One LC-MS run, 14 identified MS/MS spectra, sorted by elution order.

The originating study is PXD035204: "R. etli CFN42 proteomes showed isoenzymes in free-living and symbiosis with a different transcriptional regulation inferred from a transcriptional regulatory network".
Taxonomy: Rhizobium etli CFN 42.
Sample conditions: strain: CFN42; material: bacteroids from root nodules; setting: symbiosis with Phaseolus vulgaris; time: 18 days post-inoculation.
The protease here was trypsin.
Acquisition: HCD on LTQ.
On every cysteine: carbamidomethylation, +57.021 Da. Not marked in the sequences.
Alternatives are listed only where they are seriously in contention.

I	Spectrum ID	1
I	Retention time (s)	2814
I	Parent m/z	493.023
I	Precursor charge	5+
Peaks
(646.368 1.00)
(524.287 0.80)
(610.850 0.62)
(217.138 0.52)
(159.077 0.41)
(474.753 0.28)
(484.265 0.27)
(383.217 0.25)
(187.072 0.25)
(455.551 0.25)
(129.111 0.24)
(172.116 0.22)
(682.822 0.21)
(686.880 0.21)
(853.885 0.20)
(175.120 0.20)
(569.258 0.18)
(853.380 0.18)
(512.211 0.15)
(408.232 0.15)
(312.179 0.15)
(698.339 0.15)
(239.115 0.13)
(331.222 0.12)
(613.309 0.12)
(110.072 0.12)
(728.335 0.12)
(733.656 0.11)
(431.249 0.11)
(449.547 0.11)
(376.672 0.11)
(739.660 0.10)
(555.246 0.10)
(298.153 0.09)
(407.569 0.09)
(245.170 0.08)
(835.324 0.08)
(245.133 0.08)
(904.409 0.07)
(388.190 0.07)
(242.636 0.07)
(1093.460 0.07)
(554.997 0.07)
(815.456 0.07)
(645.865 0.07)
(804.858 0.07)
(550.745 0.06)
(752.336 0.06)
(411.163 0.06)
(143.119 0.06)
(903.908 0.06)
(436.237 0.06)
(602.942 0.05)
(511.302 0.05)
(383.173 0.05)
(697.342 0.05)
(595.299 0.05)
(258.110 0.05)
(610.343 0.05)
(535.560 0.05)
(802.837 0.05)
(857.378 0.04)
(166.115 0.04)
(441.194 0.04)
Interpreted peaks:
ion	m/z
immonium H	110.072
y1+	175.120
a2+	217.138
y4++	242.636
b2+	245.133
y5-H2O++	298.153
y2+	312.179
y3+	383.217
int GDTH	411.163
y11+++	455.551
y4+	484.265
y14+++	569.258
y5-H2O+	595.299
y15+++	602.942
y5+	613.309
y11++	682.822
y6+	728.335
y19+++	739.660
y13++	804.858
y7+	857.378
y15++	903.908
y15++ isotope	904.409
Proposed peptide: MLGDTHTPEDVRHDEDETAHR
Posterior probability: 99%
Modified residues: none | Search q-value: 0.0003 | Observed mass: 2460.079 Da

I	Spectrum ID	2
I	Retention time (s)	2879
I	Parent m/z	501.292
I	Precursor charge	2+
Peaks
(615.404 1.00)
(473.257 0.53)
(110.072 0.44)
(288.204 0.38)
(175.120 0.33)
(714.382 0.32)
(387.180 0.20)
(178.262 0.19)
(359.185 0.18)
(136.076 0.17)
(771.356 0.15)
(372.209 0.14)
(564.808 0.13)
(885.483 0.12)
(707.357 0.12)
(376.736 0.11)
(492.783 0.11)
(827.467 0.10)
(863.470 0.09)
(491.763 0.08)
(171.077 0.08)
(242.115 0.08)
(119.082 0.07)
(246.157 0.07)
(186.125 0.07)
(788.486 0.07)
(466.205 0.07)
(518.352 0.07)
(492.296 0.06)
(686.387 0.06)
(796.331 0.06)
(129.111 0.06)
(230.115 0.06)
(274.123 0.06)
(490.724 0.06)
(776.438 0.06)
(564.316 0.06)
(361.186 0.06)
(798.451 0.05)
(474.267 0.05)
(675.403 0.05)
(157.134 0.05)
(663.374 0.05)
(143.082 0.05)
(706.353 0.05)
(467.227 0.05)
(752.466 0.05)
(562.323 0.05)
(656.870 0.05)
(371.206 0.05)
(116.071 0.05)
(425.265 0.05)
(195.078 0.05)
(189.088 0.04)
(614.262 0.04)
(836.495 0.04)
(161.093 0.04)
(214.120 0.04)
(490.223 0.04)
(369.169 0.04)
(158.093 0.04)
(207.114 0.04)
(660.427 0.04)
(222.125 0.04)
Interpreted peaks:
ion	m/z
y1-NH3+	158.093
y1+	175.120
y2+	288.204
p-NH3++	492.783
a6+	686.387
b6+	714.382
y6-NH3+	798.451
b7+	827.467
y7-NH3+	885.483
Proposed peptide: VSLREEIR
Posterior probability: 85%
Next best: other [15%]
Modified residues: none | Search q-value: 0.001 | Observed mass: 1000.569 Da

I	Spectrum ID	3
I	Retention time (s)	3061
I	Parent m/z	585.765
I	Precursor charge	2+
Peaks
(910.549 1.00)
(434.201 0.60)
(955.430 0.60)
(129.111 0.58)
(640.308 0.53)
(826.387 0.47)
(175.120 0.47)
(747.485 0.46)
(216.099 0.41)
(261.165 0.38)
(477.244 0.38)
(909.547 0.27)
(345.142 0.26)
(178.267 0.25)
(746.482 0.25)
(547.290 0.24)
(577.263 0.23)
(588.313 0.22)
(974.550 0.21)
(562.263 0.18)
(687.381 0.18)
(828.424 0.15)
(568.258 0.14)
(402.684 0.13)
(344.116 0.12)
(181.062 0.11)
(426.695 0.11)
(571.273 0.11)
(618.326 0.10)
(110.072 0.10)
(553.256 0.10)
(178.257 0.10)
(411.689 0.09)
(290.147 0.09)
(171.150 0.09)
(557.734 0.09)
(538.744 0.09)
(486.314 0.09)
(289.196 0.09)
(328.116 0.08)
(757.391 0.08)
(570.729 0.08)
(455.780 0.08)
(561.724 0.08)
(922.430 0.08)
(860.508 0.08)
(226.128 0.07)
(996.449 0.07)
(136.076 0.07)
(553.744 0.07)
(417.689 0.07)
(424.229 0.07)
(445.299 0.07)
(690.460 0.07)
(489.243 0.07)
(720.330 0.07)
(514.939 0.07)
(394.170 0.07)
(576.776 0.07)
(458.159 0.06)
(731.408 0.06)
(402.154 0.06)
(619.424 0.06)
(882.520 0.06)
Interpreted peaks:
ion	m/z
immonium Y	136.076
y1+	175.120
b2+	216.099
b3-NH3+	328.116
b3+	345.142
y5+	477.244
y6+	640.308
y7+	826.387
y8+	955.430
Proposed peptide: SQEWYGGTSR
Posterior probability: 99%
Modified residues: none | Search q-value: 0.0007 | Observed mass: 1169.515 Da

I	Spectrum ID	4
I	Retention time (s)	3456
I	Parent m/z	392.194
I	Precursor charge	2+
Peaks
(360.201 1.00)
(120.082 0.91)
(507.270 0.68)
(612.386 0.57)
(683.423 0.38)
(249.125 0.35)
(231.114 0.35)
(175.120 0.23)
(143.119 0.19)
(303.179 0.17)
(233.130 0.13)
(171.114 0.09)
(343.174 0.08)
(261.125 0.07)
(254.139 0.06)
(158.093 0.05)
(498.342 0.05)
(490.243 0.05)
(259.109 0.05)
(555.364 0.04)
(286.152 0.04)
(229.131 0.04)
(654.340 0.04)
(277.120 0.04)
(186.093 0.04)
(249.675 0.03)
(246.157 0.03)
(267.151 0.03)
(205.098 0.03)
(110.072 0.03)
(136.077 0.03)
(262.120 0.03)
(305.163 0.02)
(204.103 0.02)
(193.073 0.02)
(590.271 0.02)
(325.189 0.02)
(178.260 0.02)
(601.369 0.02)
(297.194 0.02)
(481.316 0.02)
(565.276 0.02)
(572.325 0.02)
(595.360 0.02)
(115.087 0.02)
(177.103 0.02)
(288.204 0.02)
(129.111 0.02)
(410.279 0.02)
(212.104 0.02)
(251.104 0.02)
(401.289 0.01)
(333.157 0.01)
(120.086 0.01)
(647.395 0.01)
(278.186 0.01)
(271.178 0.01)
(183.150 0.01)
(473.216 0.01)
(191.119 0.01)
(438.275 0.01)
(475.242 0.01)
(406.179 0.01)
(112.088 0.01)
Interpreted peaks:
ion	m/z
immonium R-NH3	112.088
immonium F	120.082
y1-NH3+	158.093
y1+	175.120
int FG-CO	177.103
int FG	205.098
y2-NH3+	229.131
y2+	246.157
a2+	249.125
y5++	254.139
b2-H2O+	259.109
int FGG	262.120
b2+	277.120
y3-NH3+	286.152
y3+	303.179
int FGGA	333.157
y4-NH3+	343.174
y4+	360.201
b3-H2O+	406.179
y5-NH3+	490.243
y5+	507.270
y6+	654.340
Proposed peptide: EFFGGAR
Posterior probability: 99%
Modified residues: none | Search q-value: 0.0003 | Observed mass: 782.373 Da
Probably mixed in: VAGGPLLR, 2+, precursor 391.75. Ions: b2+ 171.114, y2+ 288.204, y3+ 401.289, y4+ 498.342, y5+ 555.364, y6+ 612.386, y7+ 683.423

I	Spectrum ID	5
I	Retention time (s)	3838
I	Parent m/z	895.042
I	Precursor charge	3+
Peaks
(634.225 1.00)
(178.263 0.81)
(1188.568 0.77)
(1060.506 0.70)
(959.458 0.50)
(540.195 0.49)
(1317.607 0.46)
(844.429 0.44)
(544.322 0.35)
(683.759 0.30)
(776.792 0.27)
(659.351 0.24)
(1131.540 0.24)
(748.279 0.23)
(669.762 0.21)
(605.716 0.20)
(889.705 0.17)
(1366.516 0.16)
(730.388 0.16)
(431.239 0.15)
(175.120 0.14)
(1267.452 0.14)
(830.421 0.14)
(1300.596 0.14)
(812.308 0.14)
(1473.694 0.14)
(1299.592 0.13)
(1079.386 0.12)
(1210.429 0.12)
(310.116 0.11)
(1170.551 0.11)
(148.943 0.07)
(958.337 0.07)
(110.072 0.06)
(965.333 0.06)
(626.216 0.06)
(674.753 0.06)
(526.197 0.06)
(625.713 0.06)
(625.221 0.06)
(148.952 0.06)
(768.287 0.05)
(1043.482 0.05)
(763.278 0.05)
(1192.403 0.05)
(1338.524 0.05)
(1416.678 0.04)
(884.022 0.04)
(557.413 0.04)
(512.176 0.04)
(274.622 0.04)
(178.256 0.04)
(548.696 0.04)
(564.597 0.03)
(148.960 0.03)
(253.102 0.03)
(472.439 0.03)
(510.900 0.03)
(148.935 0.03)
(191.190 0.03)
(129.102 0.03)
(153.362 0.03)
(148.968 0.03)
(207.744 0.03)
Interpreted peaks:
ion	m/z
immonium H	110.072
y1+	175.120
b3+	310.116
y4+	431.239
b5+	512.176
b10++	540.195
y5+	544.322
b11++	605.716
b12-H2O++	625.221
b12-NH3++	625.713
b6+	626.216
b12++	634.225
y6+	659.351
b13-H2O++	674.753
b13++	683.759
y7+	730.388
b14++	748.279
b7+	763.278
b15-NH3++	768.287
b15++	776.792
b16++	812.308
y8+	844.429
y9+	959.458
b9+	965.333
y10-NH3+	1043.482
y10+	1060.506
b10+	1079.386
y11+	1131.540
y12-H2O+	1170.551
y12+	1188.568
b11-H2O+	1192.403
b11+	1210.429
b12+	1267.452
y13-H2O+	1299.592
y13-H2O+ isotope	1300.596
y13+	1317.607
a13+	1338.524
b13+	1366.516
y14+	1416.678
y15+	1473.694
Proposed peptide: DGHSDNHSDNMGVEGATDNADINAAR
Posterior probability: 99%
Modified residues: none | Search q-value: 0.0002 | Observed mass: 2682.104 Da

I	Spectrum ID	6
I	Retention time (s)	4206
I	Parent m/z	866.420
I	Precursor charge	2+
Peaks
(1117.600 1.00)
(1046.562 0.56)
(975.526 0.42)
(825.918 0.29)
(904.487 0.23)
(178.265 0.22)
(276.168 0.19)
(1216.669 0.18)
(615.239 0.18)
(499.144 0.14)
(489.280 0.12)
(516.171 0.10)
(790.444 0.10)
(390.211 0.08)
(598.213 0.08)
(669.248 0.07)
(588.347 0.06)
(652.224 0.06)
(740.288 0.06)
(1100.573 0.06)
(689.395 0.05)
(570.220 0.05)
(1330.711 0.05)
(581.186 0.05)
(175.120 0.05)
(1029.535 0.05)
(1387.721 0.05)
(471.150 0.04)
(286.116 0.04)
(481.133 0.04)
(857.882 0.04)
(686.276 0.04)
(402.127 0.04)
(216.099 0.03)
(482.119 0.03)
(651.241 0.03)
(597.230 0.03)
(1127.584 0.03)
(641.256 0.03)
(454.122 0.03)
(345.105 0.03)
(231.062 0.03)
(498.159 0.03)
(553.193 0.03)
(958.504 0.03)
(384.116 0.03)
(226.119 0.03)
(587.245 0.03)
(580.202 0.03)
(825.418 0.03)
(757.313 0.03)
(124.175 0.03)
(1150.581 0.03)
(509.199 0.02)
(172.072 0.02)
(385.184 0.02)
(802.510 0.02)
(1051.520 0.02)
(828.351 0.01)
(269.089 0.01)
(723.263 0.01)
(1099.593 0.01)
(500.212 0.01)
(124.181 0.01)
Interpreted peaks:
ion	m/z
int NG	172.072
y1+	175.120
int NT	216.099
b2+	231.062
y2+	276.168
int NGN	286.116
b3+	345.105
b4-H2O+	384.116
int NGNV	385.184
y3+	390.211
b4+	402.127
y4+	489.280
b5-H2O+	498.159
b5-NH3+	499.144
b5+	516.171
a6+	587.245
y5+	588.347
b6-H2O+	597.230
b6-NH3+	598.213
b6+	615.239
b7-NH3+	669.248
b7+	686.276
y6+	689.395
b8-NH3+	740.288
b8+	757.313
y7+	790.444
b9+	828.351
y8+	904.487
y9-NH3+	958.504
y9+	975.526
y10-NH3+	1029.535
y10+	1046.562
y11-H2O+	1099.593
y11-NH3+	1100.573
y11+	1117.600
y12+	1216.669
y13+	1330.711
y14+	1387.721
Proposed peptide: DDNGNVAAANTTVVNTR
Posterior probability: 99%
Modified residues: none | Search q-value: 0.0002 | Observed mass: 1730.825 Da

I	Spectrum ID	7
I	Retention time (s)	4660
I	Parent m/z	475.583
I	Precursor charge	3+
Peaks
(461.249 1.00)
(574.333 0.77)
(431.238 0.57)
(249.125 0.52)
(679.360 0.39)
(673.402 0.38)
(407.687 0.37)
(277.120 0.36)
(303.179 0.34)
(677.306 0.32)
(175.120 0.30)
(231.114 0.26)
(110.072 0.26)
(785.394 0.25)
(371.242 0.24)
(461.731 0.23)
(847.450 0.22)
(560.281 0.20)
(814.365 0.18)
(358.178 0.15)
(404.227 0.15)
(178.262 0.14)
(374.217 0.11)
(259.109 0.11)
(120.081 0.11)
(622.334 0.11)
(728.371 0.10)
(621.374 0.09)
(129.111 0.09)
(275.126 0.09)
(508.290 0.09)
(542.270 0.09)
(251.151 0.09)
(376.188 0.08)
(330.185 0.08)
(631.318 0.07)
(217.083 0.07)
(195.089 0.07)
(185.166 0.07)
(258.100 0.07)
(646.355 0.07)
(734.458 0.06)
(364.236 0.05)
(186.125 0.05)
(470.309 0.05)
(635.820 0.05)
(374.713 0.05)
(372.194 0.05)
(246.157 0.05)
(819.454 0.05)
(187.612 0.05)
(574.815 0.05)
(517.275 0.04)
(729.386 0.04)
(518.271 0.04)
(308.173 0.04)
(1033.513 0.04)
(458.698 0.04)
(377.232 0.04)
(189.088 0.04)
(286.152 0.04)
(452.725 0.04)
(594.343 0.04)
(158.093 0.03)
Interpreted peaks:
ion	m/z
immonium H	110.072
immonium F	120.081
y1-NH3+	158.093
y1+	175.120
y4++	187.612
int HG	195.089
y2+	246.157
a2+	249.125
int LH	251.151
b2-H2O+	259.109
b2+	277.120
y3-NH3+	286.152
y3+	303.179
int LHG	308.173
int LLH	364.236
b3-H2O+	372.194
y4+	374.217
y5+	431.238
y10-H2O++	452.725
y10++	461.731
y11++	518.271
y6-H2O+	542.270
y6+	560.281
y12++	574.815
b5-H2O+	622.334
y7+	631.318
b6-H2O+	679.360
y8+	728.371
y9+	785.394
b8-H2O+	847.450
b10-H2O+	1033.513
Proposed peptide: EFLLHGPAEGAGAR
Posterior probability: 99%
Modified residues: none | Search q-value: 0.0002 | Observed mass: 1423.727 Da

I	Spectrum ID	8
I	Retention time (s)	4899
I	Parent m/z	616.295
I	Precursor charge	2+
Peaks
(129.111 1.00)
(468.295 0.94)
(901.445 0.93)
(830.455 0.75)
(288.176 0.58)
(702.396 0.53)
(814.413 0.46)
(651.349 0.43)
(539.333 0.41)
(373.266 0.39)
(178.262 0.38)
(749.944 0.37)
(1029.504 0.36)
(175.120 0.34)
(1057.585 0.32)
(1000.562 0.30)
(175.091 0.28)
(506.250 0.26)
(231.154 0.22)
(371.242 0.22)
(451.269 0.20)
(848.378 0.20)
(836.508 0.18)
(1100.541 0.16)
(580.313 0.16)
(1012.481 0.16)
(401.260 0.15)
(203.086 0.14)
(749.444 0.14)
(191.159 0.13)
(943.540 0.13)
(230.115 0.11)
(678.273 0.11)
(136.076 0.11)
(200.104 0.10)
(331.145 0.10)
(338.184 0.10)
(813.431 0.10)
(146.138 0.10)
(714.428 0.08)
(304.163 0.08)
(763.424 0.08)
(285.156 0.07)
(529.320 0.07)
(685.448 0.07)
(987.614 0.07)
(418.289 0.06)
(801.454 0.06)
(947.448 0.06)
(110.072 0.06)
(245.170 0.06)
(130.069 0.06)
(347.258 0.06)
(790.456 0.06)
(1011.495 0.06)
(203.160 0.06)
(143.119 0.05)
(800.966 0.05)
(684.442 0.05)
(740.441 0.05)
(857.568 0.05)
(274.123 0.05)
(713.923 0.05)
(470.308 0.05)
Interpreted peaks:
ion	m/z
immonium Y	136.076
a2+	175.091
y1+	175.120
b2+	203.086
b3+	331.145
y2+	338.184
y3+	451.269
y8-H2O++	506.250
y4+	580.313
y5+	651.349
y6+	814.413
y7+	901.445
y8-H2O+	1011.495
y8-NH3+	1012.481
y8+	1029.504
y9+	1100.541
Proposed peptide: MAQSYAELYR
Posterior probability: 99%
Modified residues: none | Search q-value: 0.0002 | Observed mass: 1230.575 Da

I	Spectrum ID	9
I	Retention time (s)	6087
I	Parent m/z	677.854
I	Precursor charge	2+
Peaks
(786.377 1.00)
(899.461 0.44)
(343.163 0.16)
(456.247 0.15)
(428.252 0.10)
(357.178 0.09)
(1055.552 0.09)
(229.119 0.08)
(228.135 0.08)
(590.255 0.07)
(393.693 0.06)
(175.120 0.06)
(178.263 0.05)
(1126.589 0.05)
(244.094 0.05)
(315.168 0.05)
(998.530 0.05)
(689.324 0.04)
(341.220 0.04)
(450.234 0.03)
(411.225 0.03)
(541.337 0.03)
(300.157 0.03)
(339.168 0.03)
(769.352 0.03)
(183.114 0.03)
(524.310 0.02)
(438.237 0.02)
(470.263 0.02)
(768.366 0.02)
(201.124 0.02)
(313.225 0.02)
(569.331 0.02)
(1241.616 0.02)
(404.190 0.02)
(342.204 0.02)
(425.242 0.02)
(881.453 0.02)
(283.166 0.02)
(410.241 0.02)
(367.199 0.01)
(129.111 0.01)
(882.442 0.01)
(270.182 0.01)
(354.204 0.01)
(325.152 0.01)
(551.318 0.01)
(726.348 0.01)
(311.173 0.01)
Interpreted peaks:
ion	m/z
y1+	175.120
a2+	201.124
int AGV	228.135
b2+	229.119
int EN	244.094
int GVL	270.182
b3+	300.157
b4-H2O+	339.168
int AGVL	341.220
int DAGV	343.163
b4+	357.178
y7++	393.693
y3+	404.190
a5+	428.252
b5-H2O+	438.237
y8++	450.234
b5+	456.247
a6+	541.337
b6-H2O+	551.318
b6+	569.331
y5+	590.255
y6+	689.324
y7-H2O+	768.366
y7-NH3+	769.352
y7+	786.377
y8-H2O+	881.453
y8-NH3+	882.442
y8+	899.461
y9+	998.530
y10+	1055.552
y11+	1126.589
y12+	1241.616
Proposed peptide: LDAGVLPVGENDR
Posterior probability: 99%
Modified residues: none | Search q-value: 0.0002 | Observed mass: 1353.693 Da

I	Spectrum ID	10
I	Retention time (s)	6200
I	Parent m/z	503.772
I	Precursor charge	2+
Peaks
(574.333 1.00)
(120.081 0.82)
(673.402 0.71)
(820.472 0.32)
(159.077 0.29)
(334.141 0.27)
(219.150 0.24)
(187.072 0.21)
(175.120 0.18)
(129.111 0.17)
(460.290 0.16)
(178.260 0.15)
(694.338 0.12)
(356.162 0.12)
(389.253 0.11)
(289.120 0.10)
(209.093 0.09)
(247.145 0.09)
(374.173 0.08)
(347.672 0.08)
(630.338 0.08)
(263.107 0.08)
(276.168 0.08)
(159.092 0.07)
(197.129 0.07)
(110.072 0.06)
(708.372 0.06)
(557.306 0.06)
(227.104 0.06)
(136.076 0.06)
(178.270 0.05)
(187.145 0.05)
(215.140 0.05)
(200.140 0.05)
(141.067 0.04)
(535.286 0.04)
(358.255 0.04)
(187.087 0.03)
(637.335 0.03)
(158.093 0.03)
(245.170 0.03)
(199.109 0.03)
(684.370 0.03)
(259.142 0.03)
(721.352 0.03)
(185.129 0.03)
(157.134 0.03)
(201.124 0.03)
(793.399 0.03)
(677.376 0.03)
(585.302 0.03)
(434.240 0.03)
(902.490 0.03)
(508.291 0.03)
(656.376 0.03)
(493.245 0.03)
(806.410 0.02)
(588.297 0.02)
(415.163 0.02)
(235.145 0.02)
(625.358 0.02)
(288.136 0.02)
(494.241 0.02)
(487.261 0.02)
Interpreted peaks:
ion	m/z
immonium F	120.081
int AL-CO	157.134
y1-NH3+	158.093
a2+	159.077
y1+	175.120
int AL	185.129
b2+	187.072
int LT-CO	187.145
int LT-H2O	197.129
int LT	215.140
int FV-CO	219.150
int FV	247.145
y2-NH3+	259.142
y2+	276.168
b3+	334.141
y3+	389.253
y4+	460.290
y5-NH3+	557.306
y5+	574.333
y6-NH3+	656.376
y6+	673.402
y7+	820.472
Proposed peptide: DAFVNALTR
Posterior probability: 99%
Modified residues: none | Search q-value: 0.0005 | Observed mass: 1005.529 Da

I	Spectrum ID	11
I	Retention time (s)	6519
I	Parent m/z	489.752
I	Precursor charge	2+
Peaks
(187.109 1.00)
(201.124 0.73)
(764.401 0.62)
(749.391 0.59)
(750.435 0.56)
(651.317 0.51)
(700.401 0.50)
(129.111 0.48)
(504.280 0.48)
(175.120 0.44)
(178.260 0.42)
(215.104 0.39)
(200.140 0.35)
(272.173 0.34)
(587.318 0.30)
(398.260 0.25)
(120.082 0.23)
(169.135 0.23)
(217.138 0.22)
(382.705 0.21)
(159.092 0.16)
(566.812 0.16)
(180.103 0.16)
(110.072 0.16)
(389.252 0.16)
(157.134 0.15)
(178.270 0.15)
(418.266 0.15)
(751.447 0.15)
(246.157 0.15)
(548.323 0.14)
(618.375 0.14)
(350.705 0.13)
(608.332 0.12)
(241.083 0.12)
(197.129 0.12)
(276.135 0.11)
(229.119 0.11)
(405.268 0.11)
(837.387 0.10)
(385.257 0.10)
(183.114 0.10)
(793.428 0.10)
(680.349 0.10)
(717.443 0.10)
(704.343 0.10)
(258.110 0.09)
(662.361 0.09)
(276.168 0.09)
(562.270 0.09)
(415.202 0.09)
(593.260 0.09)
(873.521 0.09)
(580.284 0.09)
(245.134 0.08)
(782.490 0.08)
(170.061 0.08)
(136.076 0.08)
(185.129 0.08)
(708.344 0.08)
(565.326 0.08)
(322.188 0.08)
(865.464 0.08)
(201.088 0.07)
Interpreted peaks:
ion	m/z
y1+	175.120
a2+	187.109
b2+	215.104
y2+	276.168
y6-CH4SO++	350.705
y6++	382.705
y3+	389.252
y4+	504.280
y5-CH4SO+	587.318
y5+	651.317
y6-CH4SO+	700.401
y6+	764.401
Proposed peptide: DVLM(ox)DLTR
Posterior probability: 99%
Modified residues: oxidation on M4 | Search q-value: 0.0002 | Observed mass: 977.489 Da

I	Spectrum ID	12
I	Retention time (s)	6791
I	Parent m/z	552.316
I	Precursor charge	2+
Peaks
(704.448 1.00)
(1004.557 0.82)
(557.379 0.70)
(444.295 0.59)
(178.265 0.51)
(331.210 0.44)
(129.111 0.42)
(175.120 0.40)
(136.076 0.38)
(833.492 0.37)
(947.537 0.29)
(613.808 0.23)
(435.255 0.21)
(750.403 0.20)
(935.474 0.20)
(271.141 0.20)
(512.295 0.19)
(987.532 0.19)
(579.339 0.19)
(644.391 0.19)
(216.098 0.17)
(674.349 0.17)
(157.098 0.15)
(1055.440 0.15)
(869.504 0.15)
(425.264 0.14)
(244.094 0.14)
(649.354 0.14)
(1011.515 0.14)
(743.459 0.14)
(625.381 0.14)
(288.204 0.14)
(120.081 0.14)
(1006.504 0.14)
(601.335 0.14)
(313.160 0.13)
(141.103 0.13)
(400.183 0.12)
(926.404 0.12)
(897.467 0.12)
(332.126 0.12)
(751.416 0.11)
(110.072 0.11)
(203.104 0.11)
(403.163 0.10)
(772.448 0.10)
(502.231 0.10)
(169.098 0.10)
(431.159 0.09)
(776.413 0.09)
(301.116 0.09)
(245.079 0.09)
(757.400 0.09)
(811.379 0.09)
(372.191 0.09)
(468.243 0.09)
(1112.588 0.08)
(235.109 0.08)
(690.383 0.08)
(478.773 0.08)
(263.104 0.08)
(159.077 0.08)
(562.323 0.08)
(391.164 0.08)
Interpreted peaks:
ion	m/z
immonium F	120.081
b2+	157.098
y1+	175.120
int NE-CO	216.098
int NE	244.094
b3+	271.141
int GNE	301.116
y3+	331.210
a4+	372.191
int NEF	391.164
b4+	400.183
y4+	444.295
y5+	557.379
y6+	704.448
y7+	833.492
y8+	947.537
y9-NH3+	987.532
y9+	1004.557
Proposed peptide: VGNEFILGVR
Posterior probability: 99%
Modified residues: none | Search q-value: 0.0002 | Observed mass: 1102.617 Da

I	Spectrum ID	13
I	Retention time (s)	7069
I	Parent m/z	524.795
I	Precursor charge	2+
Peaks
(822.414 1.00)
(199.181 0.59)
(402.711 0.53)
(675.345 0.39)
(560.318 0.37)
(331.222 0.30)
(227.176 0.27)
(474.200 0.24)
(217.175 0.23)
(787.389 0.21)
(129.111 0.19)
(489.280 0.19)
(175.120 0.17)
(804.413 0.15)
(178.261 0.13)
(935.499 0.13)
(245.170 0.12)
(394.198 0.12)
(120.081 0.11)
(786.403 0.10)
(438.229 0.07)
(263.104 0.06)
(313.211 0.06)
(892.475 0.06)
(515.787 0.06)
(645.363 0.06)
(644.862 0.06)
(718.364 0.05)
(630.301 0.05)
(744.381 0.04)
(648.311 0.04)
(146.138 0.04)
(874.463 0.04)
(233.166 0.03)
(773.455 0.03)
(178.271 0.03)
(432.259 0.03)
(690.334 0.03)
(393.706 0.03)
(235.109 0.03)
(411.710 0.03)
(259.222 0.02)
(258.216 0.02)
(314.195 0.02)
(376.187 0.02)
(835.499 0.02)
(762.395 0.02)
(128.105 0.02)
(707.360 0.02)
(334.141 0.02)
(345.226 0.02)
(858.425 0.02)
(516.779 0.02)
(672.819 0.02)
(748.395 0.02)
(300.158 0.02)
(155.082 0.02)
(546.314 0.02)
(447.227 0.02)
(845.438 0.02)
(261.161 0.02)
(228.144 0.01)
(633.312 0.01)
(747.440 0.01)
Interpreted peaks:
ion	m/z
immonium F	120.081
y1+	175.120
a2+	199.181
b2+	227.176
int LF-CO	233.166
int FD-CO	235.109
int LF	261.161
int FD	263.104
int FDA	334.141
y3+	345.226
int LFD	376.187
y8++	411.710
y4+	432.259
int LFDA	447.227
p-H2O++	515.787
y7+	675.345
y8+	822.414
b9+	874.463
y9+	935.499
Proposed peptide: LLFDAGSGLR
Posterior probability: 99%
Modified residues: none | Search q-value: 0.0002 | Observed mass: 1047.575 Da

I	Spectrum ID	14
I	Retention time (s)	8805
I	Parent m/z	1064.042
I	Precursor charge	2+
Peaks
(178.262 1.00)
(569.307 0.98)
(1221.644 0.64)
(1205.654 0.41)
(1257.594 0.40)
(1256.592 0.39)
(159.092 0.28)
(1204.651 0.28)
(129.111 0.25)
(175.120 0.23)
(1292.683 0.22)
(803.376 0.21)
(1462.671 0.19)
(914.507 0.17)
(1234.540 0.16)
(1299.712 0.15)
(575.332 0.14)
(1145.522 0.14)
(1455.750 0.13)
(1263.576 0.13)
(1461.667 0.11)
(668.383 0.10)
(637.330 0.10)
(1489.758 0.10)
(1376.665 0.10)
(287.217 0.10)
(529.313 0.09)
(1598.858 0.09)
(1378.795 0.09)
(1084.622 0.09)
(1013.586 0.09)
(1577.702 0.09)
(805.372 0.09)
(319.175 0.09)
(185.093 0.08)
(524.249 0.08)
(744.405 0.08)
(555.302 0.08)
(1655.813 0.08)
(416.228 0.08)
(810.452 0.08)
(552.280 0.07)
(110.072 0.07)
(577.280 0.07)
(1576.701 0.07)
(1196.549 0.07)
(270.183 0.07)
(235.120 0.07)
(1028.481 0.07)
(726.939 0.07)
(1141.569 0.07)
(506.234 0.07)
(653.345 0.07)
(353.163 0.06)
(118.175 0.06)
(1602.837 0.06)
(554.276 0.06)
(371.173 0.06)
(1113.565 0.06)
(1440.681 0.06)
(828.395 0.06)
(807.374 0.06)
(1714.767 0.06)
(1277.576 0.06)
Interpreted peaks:
ion	m/z
immonium W	159.092
y1+	175.120
b3+	270.183
y5-NH3+	552.280
int PQWAA	554.276
y5+	569.307
int PQWAAV	653.345
y6+	668.383
y8+	810.452
y11+	1221.644
y12+	1292.683
y13+	1455.750
Proposed peptide: VVAMAAEYAPQWAAVPPAER
Posterior probability: 90%
Modified residues: none | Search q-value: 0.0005 | Observed mass: 2126.069 Da